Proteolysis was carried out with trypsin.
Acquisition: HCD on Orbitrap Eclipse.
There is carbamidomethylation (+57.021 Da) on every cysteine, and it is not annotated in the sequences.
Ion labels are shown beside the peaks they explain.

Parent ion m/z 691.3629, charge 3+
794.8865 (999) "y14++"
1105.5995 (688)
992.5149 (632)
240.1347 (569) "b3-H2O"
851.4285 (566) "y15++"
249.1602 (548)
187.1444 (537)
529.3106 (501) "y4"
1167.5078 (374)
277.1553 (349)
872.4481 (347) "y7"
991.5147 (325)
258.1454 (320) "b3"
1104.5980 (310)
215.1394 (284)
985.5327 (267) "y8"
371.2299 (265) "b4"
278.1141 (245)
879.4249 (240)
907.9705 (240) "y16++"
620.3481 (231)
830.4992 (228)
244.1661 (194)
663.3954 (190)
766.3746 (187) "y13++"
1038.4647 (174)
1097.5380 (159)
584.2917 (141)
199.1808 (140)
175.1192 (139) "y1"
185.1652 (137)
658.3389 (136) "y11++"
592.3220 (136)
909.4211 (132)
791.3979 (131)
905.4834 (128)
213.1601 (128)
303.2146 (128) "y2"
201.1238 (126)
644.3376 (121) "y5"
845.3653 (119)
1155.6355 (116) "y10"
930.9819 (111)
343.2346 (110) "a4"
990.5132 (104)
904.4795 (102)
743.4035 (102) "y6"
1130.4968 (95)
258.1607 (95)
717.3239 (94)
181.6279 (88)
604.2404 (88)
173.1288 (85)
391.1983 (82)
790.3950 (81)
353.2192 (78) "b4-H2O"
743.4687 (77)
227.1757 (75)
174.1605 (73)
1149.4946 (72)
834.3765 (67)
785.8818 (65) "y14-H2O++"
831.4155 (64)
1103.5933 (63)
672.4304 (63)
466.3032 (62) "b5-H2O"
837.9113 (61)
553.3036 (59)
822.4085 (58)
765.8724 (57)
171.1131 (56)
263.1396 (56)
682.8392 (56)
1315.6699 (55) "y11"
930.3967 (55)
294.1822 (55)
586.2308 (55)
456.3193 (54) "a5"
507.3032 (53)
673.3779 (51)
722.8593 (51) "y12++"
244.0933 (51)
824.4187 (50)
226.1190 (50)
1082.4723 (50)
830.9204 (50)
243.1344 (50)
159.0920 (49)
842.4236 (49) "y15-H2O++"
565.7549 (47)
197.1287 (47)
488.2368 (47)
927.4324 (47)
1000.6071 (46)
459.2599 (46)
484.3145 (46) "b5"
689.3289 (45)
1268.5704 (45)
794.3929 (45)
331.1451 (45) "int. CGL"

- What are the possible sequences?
  GTVLIGSECGLIEVDPEKR (99%)
Probably mixed in: DQQKDTEVEGLSATTLLPK/3 at m/z 691.70, with b2 244.09, y2 244.17, y6 672.43, y7 743.47, y8 830.50, b7 845.37, y10 1000.61, b10 1130.50